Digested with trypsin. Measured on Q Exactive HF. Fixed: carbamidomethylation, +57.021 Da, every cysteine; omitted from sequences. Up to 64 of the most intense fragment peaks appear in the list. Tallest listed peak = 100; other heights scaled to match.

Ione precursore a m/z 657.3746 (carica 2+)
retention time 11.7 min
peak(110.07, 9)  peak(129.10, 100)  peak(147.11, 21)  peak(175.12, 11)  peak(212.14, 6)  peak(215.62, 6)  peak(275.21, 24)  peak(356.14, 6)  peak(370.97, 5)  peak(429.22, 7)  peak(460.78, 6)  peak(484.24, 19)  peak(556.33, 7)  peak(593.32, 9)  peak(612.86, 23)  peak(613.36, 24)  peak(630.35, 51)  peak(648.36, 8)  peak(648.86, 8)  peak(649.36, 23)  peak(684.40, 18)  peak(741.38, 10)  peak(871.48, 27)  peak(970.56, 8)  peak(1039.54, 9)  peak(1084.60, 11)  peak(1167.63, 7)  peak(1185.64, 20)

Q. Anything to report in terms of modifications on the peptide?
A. None.

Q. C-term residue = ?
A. Lysine [K].

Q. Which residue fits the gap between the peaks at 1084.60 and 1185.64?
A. The gap amounts to 101.04; the matching residue is threonine (T) at residue mass 101.05.

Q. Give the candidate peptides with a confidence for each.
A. KTNVLQPEEKK
How sure: 99%

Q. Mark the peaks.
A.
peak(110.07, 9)[none]  peak(129.10, 100)[y1-18]  peak(147.11, 21)[y1]  peak(175.12, 11)[none]  peak(212.14, 6)[b2-18]  peak(215.62, 6)[none]  peak(275.21, 24)[y2]  peak(356.14, 6)[internal-PEE]  peak(370.97, 5)[none]  peak(429.22, 7)[none]  peak(460.78, 6)[none]  peak(484.24, 19)[internal-PEEK]  peak(556.33, 7)[none]  peak(593.32, 9)[y10(2+)]  peak(612.86, 23)[none]  peak(613.36, 24)[none]  peak(630.35, 51)[y5]  peak(648.36, 8)[parent-18(2+)]  peak(648.86, 8)[parent-17(2+)]  peak(649.36, 23)[none]  peak(684.40, 18)[b6]  peak(741.38, 10)[y6-17]  peak(871.48, 27)[y7]  peak(970.56, 8)[none]  peak(1039.54, 9)[b9]  peak(1084.60, 11)[y9]  peak(1167.63, 7)[b10]  peak(1185.64, 20)[y10]

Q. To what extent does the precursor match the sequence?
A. That is an error of -0.3 ppm, since the calculated m/z is 657.3748.

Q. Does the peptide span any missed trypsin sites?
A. Missed cleavage count: 2; located after K1 and K10.

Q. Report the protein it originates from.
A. AAA+ ATPase domain-containing protein (A0A7M7G7F1), residues 542 to 552.

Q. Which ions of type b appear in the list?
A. b6, b9 and b10.